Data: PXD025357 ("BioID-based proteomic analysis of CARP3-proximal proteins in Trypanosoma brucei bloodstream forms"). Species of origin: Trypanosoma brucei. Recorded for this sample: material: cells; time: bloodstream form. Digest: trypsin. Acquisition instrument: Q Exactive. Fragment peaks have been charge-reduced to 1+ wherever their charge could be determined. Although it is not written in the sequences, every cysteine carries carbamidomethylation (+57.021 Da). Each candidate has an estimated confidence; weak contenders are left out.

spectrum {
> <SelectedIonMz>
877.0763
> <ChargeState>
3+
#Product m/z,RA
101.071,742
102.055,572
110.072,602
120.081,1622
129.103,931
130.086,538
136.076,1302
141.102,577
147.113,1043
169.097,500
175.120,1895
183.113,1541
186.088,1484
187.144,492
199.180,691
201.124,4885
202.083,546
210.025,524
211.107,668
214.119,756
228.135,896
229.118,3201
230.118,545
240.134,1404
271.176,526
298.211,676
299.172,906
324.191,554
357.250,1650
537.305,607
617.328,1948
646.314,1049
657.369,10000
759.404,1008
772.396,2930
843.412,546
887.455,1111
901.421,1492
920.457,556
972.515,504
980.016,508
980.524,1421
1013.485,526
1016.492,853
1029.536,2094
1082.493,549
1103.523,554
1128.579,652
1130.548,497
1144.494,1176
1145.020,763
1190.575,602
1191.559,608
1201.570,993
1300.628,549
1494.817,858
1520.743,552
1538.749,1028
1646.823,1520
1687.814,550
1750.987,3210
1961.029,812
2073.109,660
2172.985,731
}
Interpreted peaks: 175.12: y1 +R; 657.37: y6; 772.40: y7 +D; 972.52: y9 +SI; 1029.54: y10 +G; 1128.58: y11 +V; 1300.63: y13 +GD; 1538.75: y15 +HT; 843.41: y16++ +F; 2172.99: y20; 1144.49: y21++ +D; 229.12: b2 +EV; 271.18: y2-NH3; 1520.74: y15-H2O; 1013.49: y19-H2O++; 211.11: b2-H2O; 324.19: b3-H2O; 102.06: a1; 201.12: a2; 110.07: immonium H; 120.08: immonium F
Suggested sequence: EVLDEDGWFHTGDVGSIDPNGTLR
Estimated confidence: very high, 99%
Mods: none; Theoretical neutral mass: 2628.2092 Da; Explained intensity: 47%; Bond coverage: 12 of 23; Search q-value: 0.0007; From protein: Fatty acyl CoA synthetase 3 (Tb09.160.2810, Q38FB8); Organism: Trypanosoma brucei